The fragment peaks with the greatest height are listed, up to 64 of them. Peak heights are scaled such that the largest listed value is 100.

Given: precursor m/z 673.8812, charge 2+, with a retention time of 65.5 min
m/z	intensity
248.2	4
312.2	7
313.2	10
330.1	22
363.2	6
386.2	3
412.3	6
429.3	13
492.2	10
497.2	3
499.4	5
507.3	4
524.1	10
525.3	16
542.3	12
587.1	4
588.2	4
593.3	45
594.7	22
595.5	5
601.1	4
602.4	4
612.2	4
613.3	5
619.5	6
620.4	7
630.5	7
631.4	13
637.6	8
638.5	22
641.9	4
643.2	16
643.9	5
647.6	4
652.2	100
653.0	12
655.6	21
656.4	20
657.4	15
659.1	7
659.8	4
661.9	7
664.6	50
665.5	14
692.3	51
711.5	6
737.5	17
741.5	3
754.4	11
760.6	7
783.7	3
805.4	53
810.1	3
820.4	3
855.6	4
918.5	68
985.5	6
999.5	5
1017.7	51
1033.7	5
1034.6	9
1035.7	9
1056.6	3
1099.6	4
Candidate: TGK[+43.0058]VLLVTEDTK
Assignment confidence: 0.90
Mods: carbamylation on K3 | Elemental formula: C58H103N15O21 | Precursor mass error: +1.9 ppm | Explained intensity: 57% | Bond coverage: 9 of 11 | Organism: Bacillus subtilis | Neutral mass: 1345.748 Da
What each peak is: y2 (248.2); y3 (363.2); y4 (492.2); y5 (593.3); y6 (692.3); y7 (805.4); y8 (918.5); y9 (1017.7); y10^2+ (594.7); b3 (330.1); b4 (429.3); b5 (542.3); b7 (754.4); b8 (855.6); b10 (1099.6); y9-18 (999.5); b3-18 (312.2); b3-17 (313.2); b4-17 (412.3); b5-17 (525.3); b6-17 (638.5); b7-17 (737.5); precursor-18^2+ (664.6)

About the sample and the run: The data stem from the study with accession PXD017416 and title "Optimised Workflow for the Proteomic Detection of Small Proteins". Taxonomy: Bacillus subtilis subsp. subtilis str. 168. Sample conditions: strain: 168 trp+; material: cells; extract: Lys-C digest; method: LTQ Orbitrap Elite, CID. Note that fragmentation was by CID. Fragment masses are of low resolution, good to about 0.5 m/z.